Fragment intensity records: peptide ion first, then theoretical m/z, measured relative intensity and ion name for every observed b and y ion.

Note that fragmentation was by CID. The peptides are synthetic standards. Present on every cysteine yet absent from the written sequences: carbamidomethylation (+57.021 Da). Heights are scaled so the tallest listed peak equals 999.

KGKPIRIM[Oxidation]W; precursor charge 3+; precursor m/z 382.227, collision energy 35
(186.124,58) (b2+)
(205.097,448) (y1+)
(206.139,60) (b4++)
(262.681,19) (b5++)
(314.219,156) (b3+)
(340.732,105) (b6++)
(352.133,99) (y2+)
(397.274,77) (b7++)
(411.271,3) (b4+)
(416.231,121) (y6++)
(465.217,37) (y3+)
(470.792,999) (b8++)
(480.278,362) (y7++)
(508.789,410) (y8++)
(524.355,11) (b5+)
(621.318,59) (y4+)
(680.457,5) (b6+)
(734.402,1) (y5+)
(793.541,1) (b7+)
(831.455,55) (y6+)

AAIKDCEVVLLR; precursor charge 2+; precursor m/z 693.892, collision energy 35
(256.166,22) (b3+)
(288.203,50) (y2+)
(330.163,13) (b6++)
(384.261,53) (b4+)
(401.287,203) (y3+)
(444.218,21) (b8++)
(444.752,21) (y7++)
(499.287,109) (b5+)
(500.355,181) (y4+)
(502.266,16) (y8++)
(550.294,13) (b10++)
(566.313,600) (y9++)
(599.424,135) (y5+)
(606.836,27) (b11++)
(622.855,670) (y10++)
(658.374,178) (y11++)
(659.318,56) (b6+)
(728.466,85) (y6+)
(788.361,45) (b7+)
(887.429,67) (b8+)
(888.497,363) (y7+)
(986.498,134) (b9+)
(1003.524,999) (y8+)
(1099.582,69) (b10+)
(1131.619,234) (y9+)
(1212.666,89) (b11+)
(1244.703,25) (y10+)
(1315.740,3) (y11+)

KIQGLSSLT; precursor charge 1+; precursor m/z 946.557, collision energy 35
(320.182,2) (y3+)
(370.245,29) (b3+)
(407.214,8) (y4+)
(427.266,16) (b4+)
(520.298,6) (y5+)
(540.350,146) (b5+)
(577.319,7) (y6+)
(627.382,92) (b6+)
(705.378,51) (y7+)
(714.414,124) (b7+)
(818.462,22) (y8+)
(827.499,999) (b8+)

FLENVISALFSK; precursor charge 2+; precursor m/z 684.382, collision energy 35
(234.145,66) (y2+)
(261.160,112) (b2+)
(381.213,229) (y3+)
(383.229,4) (y7++)
(390.202,51) (b3+)
(432.763,6) (y8++)
(489.785,1) (y9++)
(494.297,370) (y4+)
(504.245,48) (b4+)
(554.306,87) (y10++)
(565.334,380) (y5+)
(603.314,404) (b5+)
(610.848,34) (y11++)
(652.366,514) (y6+)
(716.398,165) (b6+)
(765.451,999) (y7+)
(803.430,102) (b7+)
(864.519,98) (y8+)
(874.467,131) (b8+)
(978.562,205) (y9+)
(987.551,145) (b9+)
(1107.604,405) (y10+)
(1134.619,90) (b10+)
(1220.688,11) (y11+)
(1221.651,36) (b11+)

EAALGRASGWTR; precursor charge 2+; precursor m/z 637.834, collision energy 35
(201.087,43) (b2+)
(272.124,96) (b3+)
(276.167,64) (y2+)
(335.188,5) (b7++)
(339.172,41) (y6++)
(385.208,42) (b4+)
(407.214,18) (b9++)
(417.222,10) (y7++)
(442.230,46) (b5+)
(445.733,61) (y8++)
(462.246,35) (y3+)
(500.254,20) (b10++)
(502.275,90) (y9++)
(519.267,110) (y4+)
(537.794,74) (y10++)
(550.778,37) (b11++)
(573.312,880) (y11++)
(598.331,212) (b6+)
(606.299,999) (y5+)
(669.368,92) (b7+)
(677.337,357) (y6+)
(756.400,58) (b8+)
(813.421,53) (b9+)
(833.438,14) (y7+)
(890.459,27) (y8+)
(999.501,98) (b10+)
(1003.543,8) (y9+)
(1074.580,8) (y10+)
(1100.548,189) (b11+)
(1145.617,12) (y11+)

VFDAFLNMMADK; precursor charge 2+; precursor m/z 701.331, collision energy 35
(247.144,132) (b2+)
(262.140,93) (y2+)
(333.177,188) (y3+)
(355.154,4) (y6++)
(362.171,308) (b3+)
(411.696,8) (y7++)
(433.208,270) (b4+)
(464.217,271) (y4+)
(485.230,16) (y8++)
(578.262,60) (y10++)
(580.277,353) (b5+)
(595.258,261) (y5+)
(651.797,163) (y11++)
(693.361,773) (b6+)
(709.301,581) (y6+)
(807.404,122) (b7+)
(822.385,939) (y7+)
(938.444,139) (b8+)
(969.453,846) (y8+)
(1040.490,344) (y9+)
(1069.484,175) (b9+)
(1140.522,117) (b10+)
(1155.517,999) (y10+)
(1255.549,115) (b11+)
(1302.586,35) (y11+)

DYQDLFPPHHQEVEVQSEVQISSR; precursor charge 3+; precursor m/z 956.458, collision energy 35
(279.098,1) (b2+)
(295.666,2) (y5++)
(345.201,5) (y6++)
(349.183,27) (y3+)
(407.156,21) (b3+)
(453.238,8) (y8++)
(462.267,26) (y4+)
(517.267,12) (y9++)
(522.183,40) (b4+)
(557.254,7) (b9++)
(590.326,72) (y5+)
(631.323,8) (y11++)
(635.267,71) (b5+)
(689.394,92) (y6+)
(745.378,9) (y13++)
(754.334,77) (b12++)
(782.336,144) (b6+)
(803.868,83) (b13++)
(809.408,41) (y14++)
(818.437,77) (y7+)
(868.389,197) (b14++)
(877.937,44) (y15++)
(879.388,28) (b7+)
(905.469,154) (y8+)
(917.923,278) (b15++)
(946.466,15) (y16++)
(976.441,3) (b8+)
(981.953,155) (b16++)
(994.993,33) (y17++)
(1025.469,61) (b17++)
(1033.527,151) (y9+)
(1043.519,999) (y18++)
(1089.990,128) (b18++)
(1113.500,20) (b9+)
(1117.053,269) (y19++)
(1132.596,64) (y10+)
(1139.524,120) (b19++)
(1173.595,64) (y20++)
(1203.553,90) (b20++)
(1231.109,98) (y21++)
(1250.559,12) (b10+)
(1260.095,48) (b21++)
(1261.638,90) (y11+)
(1295.138,27) (y22++)
(1303.612,52) (b22++)
(1360.707,28) (y12+)
(1376.670,3) (y23++)
(1378.617,10) (b11+)
(1489.749,10) (y13+)
(1507.660,7) (b12+)
(1606.729,8) (b13+)
(1617.808,5) (y14+)
(1735.771,3) (b14+)
(1754.867,1) (y15+)
(1834.839,7) (b15+)

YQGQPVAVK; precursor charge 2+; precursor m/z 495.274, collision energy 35
(147.113,18) (y1+)
(246.181,20) (y2+)
(292.129,365) (b2+)
(317.218,40) (y3+)
(321.203,1) (y6++)
(349.151,27) (b3+)
(413.743,36) (y8++)
(416.287,3) (y4+)
(513.340,188) (y5+)
(574.262,1) (b5+)
(641.398,39) (y6+)
(673.330,25) (b6+)
(698.420,999) (y7+)
(744.367,19) (b7+)
(826.478,24) (y8+)
(843.436,53) (b8+)

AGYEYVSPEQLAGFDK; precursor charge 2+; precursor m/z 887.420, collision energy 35
(262.140,9) (y2+)
(292.129,9) (b3+)
(409.208,11) (y3+)
(421.172,42) (b4+)
(454.230,1) (y8++)
(466.230,76) (y4+)
(537.267,47) (y5+)
(546.272,4) (y10++)
(584.235,129) (b5+)
(595.806,2) (y11++)
(650.351,32) (y6+)
(683.304,367) (b6+)
(770.336,142) (b7+)
(778.409,16) (y7+)
(823.391,17) (y14++)
(851.902,5) (y15++)
(867.388,1) (b8+)
(907.452,7) (y8+)
(996.431,11) (b9+)
(1004.505,437) (y9+)
(1091.537,999) (y10+)
(1124.490,16) (b10+)
(1190.605,227) (y11+)
(1237.573,34) (b11+)
(1308.611,68) (b12+)
(1353.668,112) (y12+)
(1365.632,5) (b13+)
(1482.711,8) (y13+)
(1512.701,30) (b14+)
(1627.728,13) (b15+)
(1645.774,1) (y14+)